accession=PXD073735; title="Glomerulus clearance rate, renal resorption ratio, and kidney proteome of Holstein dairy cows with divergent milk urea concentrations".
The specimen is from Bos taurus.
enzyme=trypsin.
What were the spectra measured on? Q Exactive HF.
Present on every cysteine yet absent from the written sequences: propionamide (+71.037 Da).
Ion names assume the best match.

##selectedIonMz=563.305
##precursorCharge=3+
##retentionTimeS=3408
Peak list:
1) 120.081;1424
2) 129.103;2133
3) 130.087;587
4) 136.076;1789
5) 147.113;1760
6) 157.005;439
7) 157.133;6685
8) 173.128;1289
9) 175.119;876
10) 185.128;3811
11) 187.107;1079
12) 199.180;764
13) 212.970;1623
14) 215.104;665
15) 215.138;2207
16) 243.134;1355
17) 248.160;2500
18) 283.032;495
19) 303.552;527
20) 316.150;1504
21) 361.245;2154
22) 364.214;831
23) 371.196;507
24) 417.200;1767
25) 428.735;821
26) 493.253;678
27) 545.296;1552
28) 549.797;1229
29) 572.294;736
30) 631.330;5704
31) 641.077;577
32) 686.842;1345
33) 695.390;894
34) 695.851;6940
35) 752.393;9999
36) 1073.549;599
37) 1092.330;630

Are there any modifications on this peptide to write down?
No modifications to list.

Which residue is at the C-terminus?
Arginine (R)

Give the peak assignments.
136.076 = imm(Y) | 157.133 = a2 | 175.119 = y1 | 185.128 = b2 | 215.138 = int(IE-CO) | 243.134 = int(IE) | 364.214 = y6++ | 428.735 = y7++ | 493.253 = y8++ | 549.797 = y9++ | 631.330 = y10++ | 686.842 = y11-H2O++ | 695.851 = y11++ | 752.393 = y12++

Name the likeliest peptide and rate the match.
AIIEYLEETRPTPR
Match confidence: very high, 99%
Alternatives: none

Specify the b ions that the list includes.
b2.

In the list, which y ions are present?
y1, y6, y7, y8, y9, y10, y11 and y12.

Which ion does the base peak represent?
m/z 752.393 is identified as y12++, representing the last 12 residues (IEYLEETRPTPR), charge 2+.

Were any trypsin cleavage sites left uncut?
Count: 0.